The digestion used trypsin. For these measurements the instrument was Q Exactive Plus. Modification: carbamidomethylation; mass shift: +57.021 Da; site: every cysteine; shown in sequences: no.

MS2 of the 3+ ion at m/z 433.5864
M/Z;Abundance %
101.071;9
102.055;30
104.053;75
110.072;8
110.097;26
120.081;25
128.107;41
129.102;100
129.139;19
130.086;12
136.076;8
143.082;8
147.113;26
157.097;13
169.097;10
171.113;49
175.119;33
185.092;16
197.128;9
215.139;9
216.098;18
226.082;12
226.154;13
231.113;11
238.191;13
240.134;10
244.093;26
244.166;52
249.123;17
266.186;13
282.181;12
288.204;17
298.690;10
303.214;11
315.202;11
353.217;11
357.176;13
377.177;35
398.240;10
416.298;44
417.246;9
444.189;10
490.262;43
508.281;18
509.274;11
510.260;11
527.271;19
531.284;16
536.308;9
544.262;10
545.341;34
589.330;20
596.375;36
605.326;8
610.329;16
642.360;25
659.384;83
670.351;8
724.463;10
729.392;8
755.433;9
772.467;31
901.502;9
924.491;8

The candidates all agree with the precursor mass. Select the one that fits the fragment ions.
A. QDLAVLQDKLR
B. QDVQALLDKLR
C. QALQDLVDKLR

Select A (QDLAVLQDKLR). Tally of matched b and y ions: 7 for A, 4 for B and 3 for C.

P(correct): 99%
Annotation: 659.384 is y5 | 416.298 is y3 | 175.119 is y1 | 772.467 is y6 | 244.093 is b2 | 642.360 is y5-NH3 | 216.098 is a2 | 288.204 is y2 | 357.176 is b3 | 226.082 is b2-H2O | 510.260 is b5-NH3 | 509.274 is b5-H2O | 101.071 is a1